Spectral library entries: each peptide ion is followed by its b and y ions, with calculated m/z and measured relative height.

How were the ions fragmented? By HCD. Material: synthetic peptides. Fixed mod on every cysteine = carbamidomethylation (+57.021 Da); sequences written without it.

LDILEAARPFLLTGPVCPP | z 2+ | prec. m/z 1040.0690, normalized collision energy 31
-----
	[116.071,847] (y1)
	[213.123,9999] (y2)
	[229.118,151] (b2)
	[342.202,415] (b3)
	[373.154,1025] (y3)
	[455.286,76] (b4)
	[563.816,74] (b10 2+)
	[569.275,93] (y5)
	[584.329,120] (b5)
	[620.358,135] (b11 2+)
	[626.297,99] (y6)
	[655.366,128] (b6)
	[676.900,41] (b12 2+)
	[726.403,68] (b7)
	[727.344,38] (y7)
	[755.935,42] (b14 2+)
	[804.461,73] (b15 2+)
	[882.504,1266] (b8)
	[1126.625,204] (b10)
	[1197.634,38] (y11)
	[1239.710,604] (b11)
	[1352.794,783] (b12)
	[1424.772,61] (y13)
	[1453.841,648] (b13)
	[1495.809,86] (y14)
	[1510.863,860] (b14)
	[1607.916,45] (b15)
	[1624.852,54] (y15)
	[1706.984,712] (b16)
	[1867.015,751] (b17)
-----

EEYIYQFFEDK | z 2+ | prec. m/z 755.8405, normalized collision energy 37
-----
	[147.113,1697] (y1)
	[259.092,9999] (b2)
	[262.140,4423] (y2)
	[391.182,2474] (y3)
	[422.156,2187] (b3)
	[535.240,251] (b4)
	[538.251,5659] (y4)
	[685.319,5688] (y5)
	[813.378,1640] (y6)
	[976.441,5268] (y7)
	[1089.525,1299] (y8)
	[1252.589,549] (y9)
-----

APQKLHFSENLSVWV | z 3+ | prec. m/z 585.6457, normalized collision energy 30
-----
	[118.086,5244] (y1)
	[169.097,1161] (b2)
	[297.156,839] (b3)
	[304.166,9999] (y2)
	[425.251,508] (b4)
	[519.772,571] (b9 2+)
	[538.335,734] (b5)
	[576.793,4494] (b10 2+)
	[633.336,6367] (b11 2+)
	[675.394,729] (b6)
	[676.852,9325] (b12 2+)
	[717.393,6508] (y6)
	[726.386,7201] (b13 2+)
	[819.425,875] (b14 2+)
	[822.462,524] (b7)
	[1038.537,758] (b9)
	[1152.580,421] (b10)
	[1265.664,495] (b11)
	[1352.696,490] (b12)
	[1451.764,461] (b13)
-----

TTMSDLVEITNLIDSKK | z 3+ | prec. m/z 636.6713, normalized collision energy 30
-----
	[147.113,3989] (y1)
	[203.103,9516] (b2)
	[362.240,2842] (y3)
	[459.766,1454] (y8 2+)
	[477.267,2883] (y4)
	[590.351,4372] (y5)
	[630.364,2490] (y11 2+)
	[686.906,2558] (y12 2+)
	[703.435,2272] (y6)
	[744.419,3593] (y13 2+)
	[787.935,7939] (y14 2+)
	[817.478,4221] (y7)
	[853.456,9999] (y15 2+)
	[903.979,2159] (y16 2+)
	[918.525,7001] (y8)
	[1031.609,5136] (y9)
	[1160.652,8114] (y10)
	[1259.721,2895] (y11)
-----

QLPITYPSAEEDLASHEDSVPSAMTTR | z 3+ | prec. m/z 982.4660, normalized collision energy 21
-----
	[175.119,153] (y1)
	[242.150,3026] (b2)
	[339.203,138] (b3)
	[452.287,238] (b4)
	[475.242,352] (y9 2+)
	[553.334,267] (b5)
	[665.806,159] (y12 2+)
	[709.322,154] (y13 2+)
	[716.398,714] (b6)
	[763.377,1155] (y7)
	[801.383,243] (y15 2+)
	[858.896,153] (y16 2+)
	[941.447,165] (b17 2+)
	[949.477,253] (y9)
	[987.939,157] (y18 2+)
	[1023.458,253] (y19 2+)
	[1066.974,189] (y20 2+)
	[1115.500,9999] (y21 2+)
	[1193.547,187] (y11)
	[1197.032,1922] (y22 2+)
	[1247.556,2720] (y23 2+)
	[1304.098,247] (y24 2+)
	[1344.632,219] (b12)
	[1352.624,6086] (y25 2+)
-----

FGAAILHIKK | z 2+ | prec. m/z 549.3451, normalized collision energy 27
-----
	[147.113,6039] (y1)
	[205.097,7690] (b2)
	[275.208,3525] (y2)
	[276.134,7812] (b3)
	[347.171,5903] (b4)
	[376.263,496] (y6 2+)
	[388.292,2079] (y3)
	[411.782,2571] (y7 2+)
	[447.300,8129] (y8 2+)
	[460.255,2910] (b5)
	[475.811,8153] (y9 2+)
	[525.351,5556] (y4)
	[573.340,1307] (b6)
	[638.435,9999] (y5)
	[710.398,2856] (b7)
	[751.519,7655] (y6)
	[822.556,7182] (y7)
	[823.482,4162] (b8)
	[893.593,3838] (y8)
	[950.615,4545] (y9)
	[951.577,4267] (b9)
-----

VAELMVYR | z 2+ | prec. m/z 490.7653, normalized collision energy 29
-----
	[171.113,5644] (b2)
	[175.119,769] (y1)
	[284.649,276] (y4 2+)
	[300.155,2600] (b3)
	[338.182,1847] (y2)
	[341.191,253] (y5 2+)
	[405.713,40] (y6 2+)
	[413.239,509] (b4)
	[437.251,2519] (y3)
	[544.280,149] (b5)
	[568.291,6035] (y4)
	[681.375,5693] (y5)
	[810.418,9999] (y6)
	[881.455,5795] (y7)
-----

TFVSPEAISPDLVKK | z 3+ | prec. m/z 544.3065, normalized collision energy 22
-----
	[147.113,129] (y1)
	[244.184,34] (y4 2+)
	[249.123,4138] (b2)
	[275.208,118] (y2)
	[348.192,554] (b3)
	[350.224,279] (y6 2+)
	[374.276,27] (y3)
	[393.740,417] (y7 2+)
	[435.224,179] (b4)
	[450.282,118] (y8 2+)
	[485.800,94] (y9 2+)
	[487.360,84] (y4)
	[550.322,63] (y10 2+)
	[598.848,3567] (y11 2+)
	[602.387,31] (y5)
	[642.364,3767] (y12 2+)
	[661.319,93] (b6)
	[691.898,9999] (y13 2+)
	[699.440,576] (y6)
	[732.356,270] (b7)
	[742.903,10] (b14 2+)
	[765.432,531] (y14 2+)
	[786.472,638] (y7)
	[845.440,64] (b8)
	[899.556,175] (y8)
	[932.472,13] (b9)
	[970.593,103] (y9)
	[1099.636,32] (y10)
	[1196.688,48] (y11)
	[1257.636,13] (b12)
-----

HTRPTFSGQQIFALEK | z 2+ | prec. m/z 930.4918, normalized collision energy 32
-----
	[147.113,1258] (y1)
	[239.114,668] (b2)
	[276.155,1748] (y2)
	[389.239,1931] (y3)
	[395.215,989] (b3)
	[460.277,2081] (y4)
	[506.752,929] (b9 2+)
	[570.781,9999] (b10 2+)
	[593.315,205] (b5)
	[607.345,2040] (y5)
	[627.323,5903] (b11 2+)
	[700.857,4057] (b12 2+)
	[720.429,406] (y6)
	[736.376,5048] (b13 2+)
	[740.384,270] (b6)
	[792.918,1338] (b14 2+)
	[811.438,185] (y14 2+)
	[827.416,235] (b7)
	[857.439,1379] (b15 2+)
	[861.962,261] (y15 2+)
	[884.437,264] (b8)
	[1012.496,1373] (b9)
	[1033.568,115] (y9)
	[1120.600,143] (y10)
	[1140.554,1584] (b10)
	[1253.639,1241] (b11)
	[1400.707,1050] (b12)
	[1465.769,388] (y13)
	[1471.744,1089] (b13)
	[1584.828,580] (b14)
	[1713.871,286] (b15)
	[1722.917,72] (y15)
-----

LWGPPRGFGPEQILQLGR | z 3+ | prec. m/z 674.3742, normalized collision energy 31
-----
	[175.119,175] (y1)
	[232.140,273] (y2)
	[293.687,138] (y5 2+)
	[300.171,1920] (b2)
	[345.224,384] (y3)
	[350.229,33] (y6 2+)
	[357.192,250] (b3)
	[414.259,30] (y7 2+)
	[454.245,29] (b4)
	[456.248,109] (b8 2+)
	[473.283,838] (y4)
	[484.759,37] (b9 2+)
	[527.306,159] (y9 2+)
	[533.285,18] (b10 2+)
	[555.817,36] (y10 2+)
	[586.367,1662] (y5)
	[597.806,70] (b11 2+)
	[629.351,21] (y11 2+)
	[661.836,462] (b12 2+)
	[699.451,685] (y6)
	[707.399,23] (b6)
	[718.378,148] (b13 2+)
	[735.912,46] (y13 2+)
	[764.420,27] (b7)
	[774.920,24] (b14 2+)
	[784.439,223] (y14 2+)
	[827.510,439] (y7)
	[832.965,1190] (y15 2+)
	[838.949,25] (b15 2+)
	[861.476,9999] (y16 2+)
	[911.489,86] (b8)
	[954.516,844] (y17 2+)
	[956.552,90] (y8)
	[968.510,212] (b9)
	[1053.605,40] (y9)
	[1110.627,56] (y10)
	[1194.605,166] (b11)
	[1314.716,57] (y12)
	[1322.664,139] (b12)
	[1435.748,29] (b13)
	[1548.832,24] (b14)
-----

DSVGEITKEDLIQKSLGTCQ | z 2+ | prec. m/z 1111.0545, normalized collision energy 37
-----
	[147.076,2055] (y1)
	[203.066,2425] (b2)
	[302.135,2138] (b3)
	[307.107,9999] (y2)
	[359.156,4045] (b4)
	[488.199,4082] (b5)
	[578.260,1833] (y5)
	[601.283,1553] (b6)
	[793.387,4523] (y7)
	[959.468,2303] (b9)
	[1034.530,1897] (y9)
	[1074.495,2048] (b10)
	[1187.579,1532] (b11)
-----